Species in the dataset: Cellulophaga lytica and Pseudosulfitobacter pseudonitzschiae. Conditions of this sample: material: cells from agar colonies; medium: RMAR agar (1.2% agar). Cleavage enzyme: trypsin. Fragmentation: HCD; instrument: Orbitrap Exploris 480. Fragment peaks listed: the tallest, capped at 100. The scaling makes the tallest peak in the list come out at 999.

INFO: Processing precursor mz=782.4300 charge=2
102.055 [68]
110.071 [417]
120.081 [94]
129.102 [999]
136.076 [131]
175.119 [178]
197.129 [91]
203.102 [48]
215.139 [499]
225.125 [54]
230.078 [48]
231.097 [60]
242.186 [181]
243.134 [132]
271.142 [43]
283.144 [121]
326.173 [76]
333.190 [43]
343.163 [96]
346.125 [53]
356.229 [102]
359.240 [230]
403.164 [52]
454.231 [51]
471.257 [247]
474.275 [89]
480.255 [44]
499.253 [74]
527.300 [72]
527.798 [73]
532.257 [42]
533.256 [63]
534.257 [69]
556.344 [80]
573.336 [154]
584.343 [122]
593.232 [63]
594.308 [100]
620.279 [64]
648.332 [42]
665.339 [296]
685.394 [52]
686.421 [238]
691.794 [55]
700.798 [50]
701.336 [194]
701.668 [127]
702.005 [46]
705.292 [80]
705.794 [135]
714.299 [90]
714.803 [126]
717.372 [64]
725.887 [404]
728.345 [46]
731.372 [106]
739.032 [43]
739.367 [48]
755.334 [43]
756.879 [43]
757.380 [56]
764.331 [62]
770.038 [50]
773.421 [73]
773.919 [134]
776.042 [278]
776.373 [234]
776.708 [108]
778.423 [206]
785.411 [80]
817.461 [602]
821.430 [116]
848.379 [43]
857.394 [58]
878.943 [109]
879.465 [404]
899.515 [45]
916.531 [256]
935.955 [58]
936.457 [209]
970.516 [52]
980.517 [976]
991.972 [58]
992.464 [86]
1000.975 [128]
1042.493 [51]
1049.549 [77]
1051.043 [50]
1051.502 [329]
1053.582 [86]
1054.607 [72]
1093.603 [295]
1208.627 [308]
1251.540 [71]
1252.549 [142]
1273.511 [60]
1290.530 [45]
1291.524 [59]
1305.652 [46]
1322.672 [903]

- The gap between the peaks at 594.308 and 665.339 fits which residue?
  Gap of 71.031 observed, consistent with residue mass 71.037 for alanine (A).

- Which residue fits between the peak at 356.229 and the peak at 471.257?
  Spacing 115.028 -> aspartate (D), residue mass 115.027.

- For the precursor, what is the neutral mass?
  Neutral mass = 2 × (m/z − 1.00728) = 1562.845 Da.

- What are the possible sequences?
  IKNDITTLANFGTR - 99%

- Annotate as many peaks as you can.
  175.12 = y1+, 333.19 = y3+, 480.26 = y4+, 594.31 = y5+, 665.34 = y6+, 778.42 = y7+, 879.47 = y8+, 980.52 = y9+, 1093.60 = y10+, 1208.63 = y11+, 1322.67 = y12+, 725.89 = y13++, 242.19 = b2+, 356.23 = b3+, 471.26 = b4+, 584.34 = b5+, 685.39 = b6+, 899.52 = b8+, 1305.65 = y12-NH3+, 717.37 = y13-NH3++, 454.23 = b4-NH3+, 556.34 = a5+, 773.42 = prec-H2O++, 773.92 = prec-NH3++, 343.16 = NDI internal, 120.08 = immonium F
Probably co-isolated: ELTEDDKENSEHVMLVDLAR, charge 3, m/z 781.71; its peaks: 243.13 = b2+, 359.24 = y3+, 573.34 = y5+, 686.42 = y6+, 817.46 = y7+, 916.53 = y8+, 1053.58 = y9+, 1290.53 = b11+